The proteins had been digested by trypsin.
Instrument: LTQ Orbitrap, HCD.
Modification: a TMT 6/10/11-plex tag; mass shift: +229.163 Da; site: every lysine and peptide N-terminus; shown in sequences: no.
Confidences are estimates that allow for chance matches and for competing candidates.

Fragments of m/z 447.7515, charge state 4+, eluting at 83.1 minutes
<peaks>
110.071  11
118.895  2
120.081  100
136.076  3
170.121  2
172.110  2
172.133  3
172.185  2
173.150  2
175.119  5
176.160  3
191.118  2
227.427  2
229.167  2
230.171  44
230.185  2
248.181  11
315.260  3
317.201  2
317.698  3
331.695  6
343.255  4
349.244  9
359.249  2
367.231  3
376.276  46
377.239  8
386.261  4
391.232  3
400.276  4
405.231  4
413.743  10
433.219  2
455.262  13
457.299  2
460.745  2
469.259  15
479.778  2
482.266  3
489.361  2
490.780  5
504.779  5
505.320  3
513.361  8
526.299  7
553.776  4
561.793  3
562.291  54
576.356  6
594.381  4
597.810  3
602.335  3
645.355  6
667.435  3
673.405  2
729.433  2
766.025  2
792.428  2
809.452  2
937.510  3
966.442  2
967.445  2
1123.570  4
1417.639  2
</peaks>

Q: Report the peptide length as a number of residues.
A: Number of residues: 11.

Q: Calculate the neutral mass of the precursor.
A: 1786.977 Da, from (m/z − 1.00728) × 4.

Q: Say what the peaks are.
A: 376.28 (y1) | 594.38 (y3) | 331.70 (b3(2+)) | 809.45 (b4) | 405.23 (b4(2+)) | 937.51 (b5) | 469.26 (b5(2+)) | 504.78 (b6(2+)) | 1123.57 (b7) | 562.29 (b7(2+)) | 597.81 (b8(2+)) | 359.25 (y1-NH3) | 645.36 (b3-NH3) | 792.43 (b4-NH3) | 460.75 (b5-NH3(2+)) | 553.78 (b7-NH3(2+)) | 120.08 (Imm-F) | 230.17 (whole tag)

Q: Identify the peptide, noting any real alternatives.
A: RFEFQADAFAK
Confidence: 0.98

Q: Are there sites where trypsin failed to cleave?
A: 1 (after R1).

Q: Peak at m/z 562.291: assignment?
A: m/z 562.291 = b7(2+); the first 7 residues (RFEFQAD), charge 2+.